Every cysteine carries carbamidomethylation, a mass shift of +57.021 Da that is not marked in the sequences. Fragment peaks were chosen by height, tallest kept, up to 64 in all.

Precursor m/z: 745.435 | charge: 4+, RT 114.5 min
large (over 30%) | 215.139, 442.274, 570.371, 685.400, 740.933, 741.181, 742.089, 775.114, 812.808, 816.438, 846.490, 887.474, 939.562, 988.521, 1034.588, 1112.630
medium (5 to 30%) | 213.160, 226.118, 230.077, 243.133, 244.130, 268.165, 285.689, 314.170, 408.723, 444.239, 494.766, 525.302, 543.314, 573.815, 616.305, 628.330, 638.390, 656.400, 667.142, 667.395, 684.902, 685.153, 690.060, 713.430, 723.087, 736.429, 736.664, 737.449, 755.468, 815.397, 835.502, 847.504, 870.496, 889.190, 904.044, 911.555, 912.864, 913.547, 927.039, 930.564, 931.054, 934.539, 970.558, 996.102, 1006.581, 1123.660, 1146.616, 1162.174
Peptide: ELAKTLVGVGASLGLRVAAALTAMDKPLGR (high)
Calculated monoisotopic mass: 2977.7110 Da | Bond coverage: 18 of 29 | From protein: Thymidine phosphorylase (TYMP, P19971) | Residues: 250-279 | Neutral mass: 2977.711 Da
Interpreted peaks:
  213.160 int(LV)
  215.139 a2
  243.133 b2
  244.130 int(DK)
  268.165 int(PLG)
  285.689 y5(2+)
  314.170 b3
  408.723 y7(2+)
  444.239 y8(2+)
  494.766 y9(2+)
  525.302 b5-18
  543.314 b5
  570.371 y5
  638.390 b6-18
  656.400 b6
  667.142 y27(4+)
  667.395 y6-18
  684.902 y28(4+)
  685.153 y28(4+) iso1
  685.400 y6
  690.060 y21(3+)
  723.087 y22(3+)
  737.449 b7-18
  740.933 precursor-18(4+)
  741.181 precursor-17(4+)
  742.089 y23(3+)
  755.468 b7
  775.114 y24(3+)
  812.808 y25(3+)
  816.438 y7
  846.490 b26(3+)
  870.496 y17(2+)
  887.474 y8
  889.190 y27(3+)
  904.044 b19(2+)
  911.555 b9
  912.864 y28(3+)
  927.039 y18(2+)
  930.564 b20-18(2+)
  931.054 b20-17(2+)
  939.562 b20(2+)
  970.558 y19(2+)
  988.521 y9
  996.102 b21(2+)
  1034.588 y21(2+)
  1112.630 y23(2+)
  1162.174 y24(2+)

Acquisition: Origin (species): Homo sapiens. The sample: material: lung tissue; clinical group: lung adenocarcinoma tumor; method: nanoLC-MS/MS, Q Exactive Plus, data-dependent, label-free. Proteolytic enzyme: trypsin. The method of fragmentation was HCD.